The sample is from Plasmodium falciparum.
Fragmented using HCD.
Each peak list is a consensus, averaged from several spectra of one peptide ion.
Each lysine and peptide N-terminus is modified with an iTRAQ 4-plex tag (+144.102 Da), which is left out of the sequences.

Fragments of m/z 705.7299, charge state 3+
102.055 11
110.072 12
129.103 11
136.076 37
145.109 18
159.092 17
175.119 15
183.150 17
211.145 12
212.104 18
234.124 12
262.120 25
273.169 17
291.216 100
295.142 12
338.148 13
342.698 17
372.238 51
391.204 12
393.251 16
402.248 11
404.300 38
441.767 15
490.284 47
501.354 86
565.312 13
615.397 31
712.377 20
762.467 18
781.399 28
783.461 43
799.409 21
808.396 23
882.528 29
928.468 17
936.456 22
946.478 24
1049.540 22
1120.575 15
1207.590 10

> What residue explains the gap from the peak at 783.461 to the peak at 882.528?
The spacing of 99.067 matches valine (V), whose residue mass is 99.068.

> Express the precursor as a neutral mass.
Evaluating 3 × (m/z − 1.00728) gives 2114.168 Da.

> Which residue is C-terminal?
R (arginine).

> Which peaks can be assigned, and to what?
y(1) at 175.119, y(3) at 402.248, y(4) at 565.312, y(6) at 808.396, y(7) at 936.456, y(8) at 1049.540, y(9) at 1120.575, b(3) at 490.284, b(6) at 783.461, b(7) at 882.528, int(YNI) at 391.204, int(PPVV) at 393.251, imm. E at 102.055, imm. Y at 136.076, intact tag at 145.109

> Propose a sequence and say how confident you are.
TLMPPVVLALQNEYNIR
How sure: secure

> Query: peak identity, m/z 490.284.
Ion b(3) is the peak at m/z 490.284: the first 3 residues (TLM), charge 1+.

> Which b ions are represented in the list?
b3, b6 and b7.

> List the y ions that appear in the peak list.
y1, y3, y4, y6, y7, y8 and y9.